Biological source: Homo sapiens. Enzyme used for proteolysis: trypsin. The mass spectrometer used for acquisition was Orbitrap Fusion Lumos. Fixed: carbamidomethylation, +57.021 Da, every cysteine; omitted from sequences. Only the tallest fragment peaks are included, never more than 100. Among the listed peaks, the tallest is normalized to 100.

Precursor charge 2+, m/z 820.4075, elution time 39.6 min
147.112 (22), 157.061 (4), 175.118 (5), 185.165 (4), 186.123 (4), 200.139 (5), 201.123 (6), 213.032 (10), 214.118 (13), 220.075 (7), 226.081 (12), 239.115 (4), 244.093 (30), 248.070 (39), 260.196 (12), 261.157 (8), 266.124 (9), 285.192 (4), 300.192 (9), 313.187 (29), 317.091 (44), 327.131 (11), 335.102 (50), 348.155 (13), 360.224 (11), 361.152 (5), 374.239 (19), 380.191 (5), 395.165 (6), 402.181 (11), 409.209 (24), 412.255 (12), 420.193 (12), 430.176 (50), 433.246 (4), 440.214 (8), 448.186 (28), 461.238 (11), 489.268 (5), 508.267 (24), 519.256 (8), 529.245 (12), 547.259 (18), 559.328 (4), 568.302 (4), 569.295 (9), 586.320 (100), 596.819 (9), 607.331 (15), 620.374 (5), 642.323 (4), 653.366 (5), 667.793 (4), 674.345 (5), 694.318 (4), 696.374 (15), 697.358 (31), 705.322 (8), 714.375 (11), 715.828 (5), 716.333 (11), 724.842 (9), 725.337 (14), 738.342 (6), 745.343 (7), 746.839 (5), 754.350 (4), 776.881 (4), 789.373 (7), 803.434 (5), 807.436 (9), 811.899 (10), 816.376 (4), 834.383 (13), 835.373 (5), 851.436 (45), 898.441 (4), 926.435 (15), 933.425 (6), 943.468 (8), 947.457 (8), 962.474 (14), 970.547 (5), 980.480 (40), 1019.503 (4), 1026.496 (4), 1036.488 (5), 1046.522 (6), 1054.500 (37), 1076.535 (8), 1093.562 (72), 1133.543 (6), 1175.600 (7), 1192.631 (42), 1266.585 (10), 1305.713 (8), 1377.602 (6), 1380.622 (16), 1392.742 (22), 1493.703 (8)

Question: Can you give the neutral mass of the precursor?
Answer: That works out to 1638.800 Da: (m/z − 1.00728) × 2.

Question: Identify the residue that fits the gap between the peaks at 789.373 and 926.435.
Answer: For a gap of 137.062, the match is histidine (H), with residue mass 137.059.

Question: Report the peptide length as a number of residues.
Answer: The peptide has 14 residues.

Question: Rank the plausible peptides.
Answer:
* SCSLVLEHQPDNIK (99%)

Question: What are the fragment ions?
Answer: 147.11 -> y1 | 201.12 -> SL internal | 220.08 -> a2 | 248.07 -> b2 | 260.20 -> y2 | 266.12 -> HQ internal | 300.19 -> SLV internal | 317.09 -> b3-H2O | 327.13 -> PDN internal | 335.10 -> b3 | 361.15 -> CSL internal | 374.24 -> y3 | 380.19 -> LEH internal | 395.17 -> EHQ internal | 420.19 -> a4 | 430.18 -> b4-H2O | 440.21 -> PDNI internal | 448.19 -> b4 | 489.27 -> y4 | 519.26 -> a5 | 529.25 -> b5-H2O | 547.26 -> b5 | 568.30 -> y5-H2O | 569.30 -> y5-NH3 | 586.32 -> y5 | 596.82 -> y10(2+) | 642.32 -> b6-H2O | 653.37 -> y11(2+) | 696.37 -> y6-H2O | 697.36 -> y6-NH3 | 714.38 -> y6 | 738.34 -> b13-H2O(2+) | 789.37 -> b7 | 811.90 -> precursor-NH3(2+) | 851.44 -> y7 | 898.44 -> a8 | 926.44 -> b8 | 962.47 -> y8-H2O | 980.48 -> y8 | 1026.50 -> a9 | 1036.49 -> b9-H2O | 1054.50 -> b9 | 1076.54 -> y9-NH3 | 1093.56 -> y9 | 1133.54 -> b10-H2O | 1175.60 -> y10-NH3 | 1192.63 -> y10 | 1266.59 -> b11 | 1305.71 -> y11 | 1380.62 -> b12 | 1392.74 -> y12 | 1493.70 -> b13